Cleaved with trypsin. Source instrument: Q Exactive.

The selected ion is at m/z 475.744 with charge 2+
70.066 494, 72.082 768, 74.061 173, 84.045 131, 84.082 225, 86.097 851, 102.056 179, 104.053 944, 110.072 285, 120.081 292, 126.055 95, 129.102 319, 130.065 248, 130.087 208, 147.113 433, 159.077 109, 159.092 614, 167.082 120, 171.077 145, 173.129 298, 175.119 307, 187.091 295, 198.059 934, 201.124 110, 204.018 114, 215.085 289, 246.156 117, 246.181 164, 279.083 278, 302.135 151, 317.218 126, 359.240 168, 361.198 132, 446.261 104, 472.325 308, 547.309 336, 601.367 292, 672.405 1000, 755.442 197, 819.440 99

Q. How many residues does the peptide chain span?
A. 8 residues.

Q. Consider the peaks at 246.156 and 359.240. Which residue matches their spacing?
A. The distance between the peaks is 113.084, which fits the residue mass of leucine or isoleucine (L/I), 113.084.

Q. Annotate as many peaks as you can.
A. 84.05: imm. E-H2O, 86.10: imm. L/I, 102.06: imm. E, 104.05: imm. M, 175.12: y1, 215.09: b2-CH4SO, 246.16: y2, 279.08: b2, 359.24: y3, 472.33: y4, 601.37: y5, 672.41: y6, 755.44: y7-CH4SO, 819.44: y7

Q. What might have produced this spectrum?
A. MM[Oxidation]AEILAR - 95%; else M[Oxidation]MAEILAR - 5%

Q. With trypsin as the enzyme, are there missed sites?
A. None were missed.

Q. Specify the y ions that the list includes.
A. y1, y2, y3, y4, y5, y6 and y7.

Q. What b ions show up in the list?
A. b2.

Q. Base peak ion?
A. The ion at m/z 672.405 is y6, corresponding to the last 6 residues (AEILAR), charge 1+.